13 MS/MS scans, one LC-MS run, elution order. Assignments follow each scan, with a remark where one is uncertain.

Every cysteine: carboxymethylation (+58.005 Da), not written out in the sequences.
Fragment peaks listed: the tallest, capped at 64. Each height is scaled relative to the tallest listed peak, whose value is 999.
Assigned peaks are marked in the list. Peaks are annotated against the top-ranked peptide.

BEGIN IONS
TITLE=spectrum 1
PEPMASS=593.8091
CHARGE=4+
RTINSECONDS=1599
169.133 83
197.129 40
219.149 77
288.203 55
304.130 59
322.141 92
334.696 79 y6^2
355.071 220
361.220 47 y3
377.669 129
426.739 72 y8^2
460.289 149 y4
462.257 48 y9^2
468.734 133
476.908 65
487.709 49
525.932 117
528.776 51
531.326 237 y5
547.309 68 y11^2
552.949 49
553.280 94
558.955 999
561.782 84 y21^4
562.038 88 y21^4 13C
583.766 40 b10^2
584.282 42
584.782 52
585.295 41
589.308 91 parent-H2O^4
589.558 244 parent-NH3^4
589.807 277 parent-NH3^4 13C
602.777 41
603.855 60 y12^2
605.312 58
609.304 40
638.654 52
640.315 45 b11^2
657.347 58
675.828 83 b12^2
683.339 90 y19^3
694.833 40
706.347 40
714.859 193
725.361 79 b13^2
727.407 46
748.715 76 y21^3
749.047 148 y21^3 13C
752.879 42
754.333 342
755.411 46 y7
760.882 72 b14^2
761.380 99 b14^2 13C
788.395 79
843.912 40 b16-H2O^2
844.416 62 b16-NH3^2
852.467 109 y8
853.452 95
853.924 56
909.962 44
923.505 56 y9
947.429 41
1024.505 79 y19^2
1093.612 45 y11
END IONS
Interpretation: KPVTEAQNCHLAVAPSHAVVSR
Estimated confidence: 99%
Chemical formula: C101H166N32O32S
Theoretical neutral mass: 2371.2067 Da
Precursor mass error: +0.3 ppm
Bond coverage: 12 of 21
Observed mass: 2371.207 Da

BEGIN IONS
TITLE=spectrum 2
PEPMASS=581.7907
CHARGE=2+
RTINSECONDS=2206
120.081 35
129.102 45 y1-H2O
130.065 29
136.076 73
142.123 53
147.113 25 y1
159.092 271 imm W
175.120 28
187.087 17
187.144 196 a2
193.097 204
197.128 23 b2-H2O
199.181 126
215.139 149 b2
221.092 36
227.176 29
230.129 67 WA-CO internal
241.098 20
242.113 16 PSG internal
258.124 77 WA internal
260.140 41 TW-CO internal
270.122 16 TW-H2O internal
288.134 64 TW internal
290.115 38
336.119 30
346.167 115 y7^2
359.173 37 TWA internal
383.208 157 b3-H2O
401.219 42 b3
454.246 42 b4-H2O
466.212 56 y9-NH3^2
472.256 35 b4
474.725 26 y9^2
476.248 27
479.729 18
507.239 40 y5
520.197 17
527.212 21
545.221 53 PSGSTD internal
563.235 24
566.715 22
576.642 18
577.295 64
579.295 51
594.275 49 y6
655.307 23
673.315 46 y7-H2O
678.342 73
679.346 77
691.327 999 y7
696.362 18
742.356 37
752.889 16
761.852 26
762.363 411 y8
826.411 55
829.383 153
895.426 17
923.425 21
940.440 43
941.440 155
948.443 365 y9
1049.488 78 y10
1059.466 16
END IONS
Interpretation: ITWAPSGSTDK
Estimated confidence: 99%
Chemical formula: C51H79N13O18
Theoretical neutral mass: 1161.5666 Da
Precursor mass error: +0.2 ppm
Bond coverage: 7 of 10
Observed mass: 1161.567 Da

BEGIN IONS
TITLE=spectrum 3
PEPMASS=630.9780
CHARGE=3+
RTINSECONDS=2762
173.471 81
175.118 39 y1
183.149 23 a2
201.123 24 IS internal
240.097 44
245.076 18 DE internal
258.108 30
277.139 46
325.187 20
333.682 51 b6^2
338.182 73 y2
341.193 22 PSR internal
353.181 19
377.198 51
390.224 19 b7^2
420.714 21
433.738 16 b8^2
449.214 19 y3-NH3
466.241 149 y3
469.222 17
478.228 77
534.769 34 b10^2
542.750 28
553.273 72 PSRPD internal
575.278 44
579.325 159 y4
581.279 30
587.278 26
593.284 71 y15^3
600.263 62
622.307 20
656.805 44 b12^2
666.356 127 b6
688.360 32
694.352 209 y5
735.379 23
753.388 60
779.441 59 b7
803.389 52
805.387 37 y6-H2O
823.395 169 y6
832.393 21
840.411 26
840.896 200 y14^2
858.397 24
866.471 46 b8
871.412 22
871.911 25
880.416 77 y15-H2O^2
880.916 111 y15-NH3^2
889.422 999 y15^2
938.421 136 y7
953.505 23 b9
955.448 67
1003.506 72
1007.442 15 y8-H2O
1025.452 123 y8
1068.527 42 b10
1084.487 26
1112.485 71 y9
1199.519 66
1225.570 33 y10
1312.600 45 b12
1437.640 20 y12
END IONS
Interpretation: IPSRPDISSDEDIQYR
Estimated confidence: 99%
Chemical formula: C80H127N23O30
Theoretical neutral mass: 1889.9119 Da
Precursor mass error: +0.1 ppm
Bond coverage: 13 of 15
Observed mass: 1889.912 Da

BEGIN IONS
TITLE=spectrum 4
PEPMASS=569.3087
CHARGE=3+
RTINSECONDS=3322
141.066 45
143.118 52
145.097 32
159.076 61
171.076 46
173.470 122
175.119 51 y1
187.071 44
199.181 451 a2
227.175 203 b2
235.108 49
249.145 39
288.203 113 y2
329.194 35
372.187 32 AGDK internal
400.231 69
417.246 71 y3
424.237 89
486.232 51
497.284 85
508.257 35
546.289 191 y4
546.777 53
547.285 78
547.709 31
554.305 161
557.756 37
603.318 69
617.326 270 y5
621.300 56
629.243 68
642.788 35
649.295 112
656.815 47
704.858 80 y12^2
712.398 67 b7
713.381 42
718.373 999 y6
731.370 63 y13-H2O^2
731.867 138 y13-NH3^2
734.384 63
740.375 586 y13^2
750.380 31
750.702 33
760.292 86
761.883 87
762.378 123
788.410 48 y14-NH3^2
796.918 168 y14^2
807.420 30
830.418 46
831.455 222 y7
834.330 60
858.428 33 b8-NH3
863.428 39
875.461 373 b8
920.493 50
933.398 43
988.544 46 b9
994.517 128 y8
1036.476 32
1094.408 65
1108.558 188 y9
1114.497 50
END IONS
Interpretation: ILAGDKNYITAEELR
Estimated confidence: 99%
Chemical formula: C75H124N20O25
Theoretical neutral mass: 1704.9046 Da
Precursor mass error: -0.2 ppm
Bond coverage: 12 of 14
Observed mass: 1704.904 Da

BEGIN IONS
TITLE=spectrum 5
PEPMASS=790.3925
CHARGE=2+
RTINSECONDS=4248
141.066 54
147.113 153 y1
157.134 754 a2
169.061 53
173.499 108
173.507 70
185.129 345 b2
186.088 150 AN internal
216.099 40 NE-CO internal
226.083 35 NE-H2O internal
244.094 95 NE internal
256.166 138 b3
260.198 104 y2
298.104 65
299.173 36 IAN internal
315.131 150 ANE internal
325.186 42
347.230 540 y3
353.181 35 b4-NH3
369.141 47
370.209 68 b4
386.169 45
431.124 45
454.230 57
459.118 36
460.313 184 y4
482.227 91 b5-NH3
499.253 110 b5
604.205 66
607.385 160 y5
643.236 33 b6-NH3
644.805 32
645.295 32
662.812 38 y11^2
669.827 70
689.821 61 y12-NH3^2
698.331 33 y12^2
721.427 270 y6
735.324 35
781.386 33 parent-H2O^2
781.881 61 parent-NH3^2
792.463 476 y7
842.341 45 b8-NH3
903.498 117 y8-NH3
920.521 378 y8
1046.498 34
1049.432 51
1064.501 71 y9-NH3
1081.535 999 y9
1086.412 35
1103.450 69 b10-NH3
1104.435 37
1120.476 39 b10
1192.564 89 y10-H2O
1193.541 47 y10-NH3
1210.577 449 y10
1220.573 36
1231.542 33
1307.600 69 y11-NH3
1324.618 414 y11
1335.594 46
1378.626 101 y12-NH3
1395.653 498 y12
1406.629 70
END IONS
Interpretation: AIANECQANFISIK
Estimated confidence: 99%
Chemical formula: C68H110N18O23S
Theoretical neutral mass: 1578.7712 Da
Precursor mass error: -0.5 ppm
Bond coverage: 12 of 13
Observed mass: 1578.770 Da

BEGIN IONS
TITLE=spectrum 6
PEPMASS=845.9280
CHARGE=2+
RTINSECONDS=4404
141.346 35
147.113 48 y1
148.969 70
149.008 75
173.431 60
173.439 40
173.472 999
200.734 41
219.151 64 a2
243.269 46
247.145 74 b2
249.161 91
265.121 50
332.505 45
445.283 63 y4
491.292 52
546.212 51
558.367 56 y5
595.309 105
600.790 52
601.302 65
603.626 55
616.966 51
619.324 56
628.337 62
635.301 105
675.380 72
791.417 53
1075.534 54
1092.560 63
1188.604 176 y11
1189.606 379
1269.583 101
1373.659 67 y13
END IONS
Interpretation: VFANAPDSACVIGLQK
Estimated confidence: 90%
Chemical formula: C74H119N19O24S
Theoretical neutral mass: 1689.8396 Da
Precursor mass error: +1.1 ppm
Bond coverage: 6 of 15
Observed mass: 1689.841 Da

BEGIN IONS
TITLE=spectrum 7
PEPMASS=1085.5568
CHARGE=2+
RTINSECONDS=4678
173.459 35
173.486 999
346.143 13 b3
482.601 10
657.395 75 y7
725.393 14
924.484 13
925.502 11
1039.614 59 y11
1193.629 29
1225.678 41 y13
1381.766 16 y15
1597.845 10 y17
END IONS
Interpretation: ICAINSEGVGEPATIPGSVVAK
Estimated confidence: 90%
Chemical formula: C93H156N24O33S
Theoretical neutral mass: 2169.0987 Da
Precursor mass error: +0.1 ppm
Bond coverage: 6 of 21
Observed mass: 2169.099 Da

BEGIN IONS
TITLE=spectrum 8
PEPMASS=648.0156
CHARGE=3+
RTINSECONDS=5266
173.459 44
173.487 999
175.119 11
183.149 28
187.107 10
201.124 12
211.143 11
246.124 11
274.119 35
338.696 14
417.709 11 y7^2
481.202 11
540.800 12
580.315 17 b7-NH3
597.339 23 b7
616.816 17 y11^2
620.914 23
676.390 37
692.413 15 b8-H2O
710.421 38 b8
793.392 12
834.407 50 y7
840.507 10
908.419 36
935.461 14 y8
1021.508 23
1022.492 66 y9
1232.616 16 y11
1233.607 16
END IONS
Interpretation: QAVLGAGLPISTPCTTINK
Estimated confidence: 90%
Chemical formula: C84H144N22O28S
Theoretical neutral mass: 1941.0241 Da
Precursor mass error: +0.4 ppm
Bond coverage: 5 of 18
Protein match: Acetyl-CoA acetyltransferase, mitochondrial (ACAT1, A0A4X1UYA3)
Location: 153-171
Observed mass: 1941.025 Da

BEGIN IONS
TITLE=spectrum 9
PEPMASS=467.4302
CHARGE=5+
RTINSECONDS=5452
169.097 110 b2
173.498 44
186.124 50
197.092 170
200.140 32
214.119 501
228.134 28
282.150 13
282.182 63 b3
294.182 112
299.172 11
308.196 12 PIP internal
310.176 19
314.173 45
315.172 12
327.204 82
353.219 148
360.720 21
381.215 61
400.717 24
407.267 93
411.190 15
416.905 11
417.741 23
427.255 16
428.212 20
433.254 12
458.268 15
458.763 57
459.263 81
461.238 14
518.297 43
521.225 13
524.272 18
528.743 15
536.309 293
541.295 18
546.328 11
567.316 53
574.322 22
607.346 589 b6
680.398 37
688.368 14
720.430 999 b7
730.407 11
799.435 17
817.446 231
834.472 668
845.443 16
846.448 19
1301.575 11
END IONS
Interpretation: APLDIPIPDPPPKDDEMETDK
Estimated confidence: 60%
Observed mass: 2332.115 Da
Likely also present: VNLAELFK (2+), giving 214.119 -> b2, 294.182 -> y2, 327.204 -> b3, 407.267 -> y3, 536.309 -> y4, 834.472 -> y7

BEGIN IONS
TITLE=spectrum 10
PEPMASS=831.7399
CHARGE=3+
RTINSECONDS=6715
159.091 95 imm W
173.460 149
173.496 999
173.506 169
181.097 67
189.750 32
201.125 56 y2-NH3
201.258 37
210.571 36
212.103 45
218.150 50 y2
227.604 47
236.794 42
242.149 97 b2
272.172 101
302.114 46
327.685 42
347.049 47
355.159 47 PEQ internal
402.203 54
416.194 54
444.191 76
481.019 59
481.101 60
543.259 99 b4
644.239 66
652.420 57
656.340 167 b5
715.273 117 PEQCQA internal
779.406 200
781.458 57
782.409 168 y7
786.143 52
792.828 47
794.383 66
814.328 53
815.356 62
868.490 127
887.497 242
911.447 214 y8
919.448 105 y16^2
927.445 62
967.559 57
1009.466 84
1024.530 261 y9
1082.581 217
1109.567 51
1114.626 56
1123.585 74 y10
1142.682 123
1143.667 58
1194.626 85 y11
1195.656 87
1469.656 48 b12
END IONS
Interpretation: LQWDIPEQCQAVIESSYQVAK
Estimated confidence: 90%
Chemical formula: C110H169N27O37S
Theoretical neutral mass: 2492.1893 Da
Precursor mass error: +3.4 ppm
Bond coverage: 9 of 20
Observed mass: 2492.198 Da

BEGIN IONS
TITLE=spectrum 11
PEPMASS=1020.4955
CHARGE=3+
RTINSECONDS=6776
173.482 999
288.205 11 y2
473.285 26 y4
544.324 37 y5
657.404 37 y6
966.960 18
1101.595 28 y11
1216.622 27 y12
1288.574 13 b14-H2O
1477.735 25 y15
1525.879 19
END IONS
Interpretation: AQGPDGGLTASTYSYLGGFDGSSNVLAGQLR
Estimated confidence: 60%
Observed mass: 3058.465 Da

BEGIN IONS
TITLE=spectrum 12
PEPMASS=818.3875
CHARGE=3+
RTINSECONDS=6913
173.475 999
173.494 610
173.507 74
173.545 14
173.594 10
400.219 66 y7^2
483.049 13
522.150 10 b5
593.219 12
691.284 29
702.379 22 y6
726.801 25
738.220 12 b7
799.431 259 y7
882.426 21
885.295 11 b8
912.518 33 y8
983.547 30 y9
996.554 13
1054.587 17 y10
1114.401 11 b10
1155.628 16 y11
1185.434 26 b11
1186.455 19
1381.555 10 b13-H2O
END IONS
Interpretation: ASCSDSEFTQALTAALPPESLTR
Estimated confidence: 99%
Chemical formula: C103H165N27O40S
Theoretical neutral mass: 2452.1428 Da
Precursor mass error: -0.9 ppm
Bond coverage: 11 of 22
Observed mass: 2452.141 Da

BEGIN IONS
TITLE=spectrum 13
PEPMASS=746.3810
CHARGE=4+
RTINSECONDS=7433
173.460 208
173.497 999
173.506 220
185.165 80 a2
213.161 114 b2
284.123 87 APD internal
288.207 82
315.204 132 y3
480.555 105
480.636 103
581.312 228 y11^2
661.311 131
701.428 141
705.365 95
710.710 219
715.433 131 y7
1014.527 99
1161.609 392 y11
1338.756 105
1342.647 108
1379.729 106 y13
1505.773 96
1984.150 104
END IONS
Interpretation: LVIANALTEDEGDYVFAPDAYSVTLPAK
Estimated confidence: 60%
Observed mass: 2981.495 Da

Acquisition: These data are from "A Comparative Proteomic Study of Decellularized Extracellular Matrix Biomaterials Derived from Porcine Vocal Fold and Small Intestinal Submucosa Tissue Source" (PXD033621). Sample origin: Sus scrofa. Sample details: material: vocal fold; treatment: native (not decellularized). The peptides come from proteins digested with trypsin. Measurements were performed with Orbitrap Fusion as the instrument.